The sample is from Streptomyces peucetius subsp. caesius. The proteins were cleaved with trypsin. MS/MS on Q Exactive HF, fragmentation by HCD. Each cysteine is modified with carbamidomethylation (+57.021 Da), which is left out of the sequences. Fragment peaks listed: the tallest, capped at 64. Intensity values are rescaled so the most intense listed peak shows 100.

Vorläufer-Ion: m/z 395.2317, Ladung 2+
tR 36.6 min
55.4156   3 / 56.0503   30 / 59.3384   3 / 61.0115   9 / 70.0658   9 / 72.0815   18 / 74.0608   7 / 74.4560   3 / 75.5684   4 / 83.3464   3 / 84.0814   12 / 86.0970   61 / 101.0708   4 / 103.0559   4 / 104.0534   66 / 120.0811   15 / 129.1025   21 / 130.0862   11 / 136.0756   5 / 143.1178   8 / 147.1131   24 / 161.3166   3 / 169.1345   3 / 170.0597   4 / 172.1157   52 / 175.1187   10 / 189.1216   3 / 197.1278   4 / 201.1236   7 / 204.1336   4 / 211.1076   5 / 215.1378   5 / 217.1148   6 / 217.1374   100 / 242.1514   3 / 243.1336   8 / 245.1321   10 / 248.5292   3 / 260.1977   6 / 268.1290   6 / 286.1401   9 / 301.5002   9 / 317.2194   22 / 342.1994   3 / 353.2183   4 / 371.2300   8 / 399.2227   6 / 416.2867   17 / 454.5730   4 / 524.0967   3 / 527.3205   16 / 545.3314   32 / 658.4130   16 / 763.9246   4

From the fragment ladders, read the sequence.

With m/z 395.2317 and charge 2+, the precursor has a neutral mass of 788.449 Da.

y series, C-terminal end first, starting from the mass of water plus a proton (19.018):
y1 147.1131: +128.0953 = K
y2 260.1977: +113.0846 = L/I
y3 317.2194: +57.0217 = G
y4 416.2867: +99.0673 = V
y5 545.3314: +129.0447 = E
y6 658.4130: +113.0816 = L/I
From the last y ion to the intact peptide (MH+): 131.04 = M

MIEVGLK, calculated mass 788.447 Da, is the peptide that was matched. Note that the steps do not separate L from I.

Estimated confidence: confident
Marked peaks: 147.1131 = y1, 260.1977 = y2, 317.2194 = y3, 416.2867 = y4, 545.3314 = y5, 658.4130 = y6, 245.1321 = b2, 129.1025 = y1-H2O, 130.0862 = y1-NH3, 527.3205 = y5-H2O, 217.1374 = a2, 215.1378 = int IE-CO, 243.1336 = int IE, 268.1290 = int EVG-H2O, 286.1401 = int EVG, 399.2227 = int IEVG, 72.0815 = Imm-V, 84.0814 = Imm-K-NH3, 86.0970 = Imm-L/I, 104.0534 = Imm-M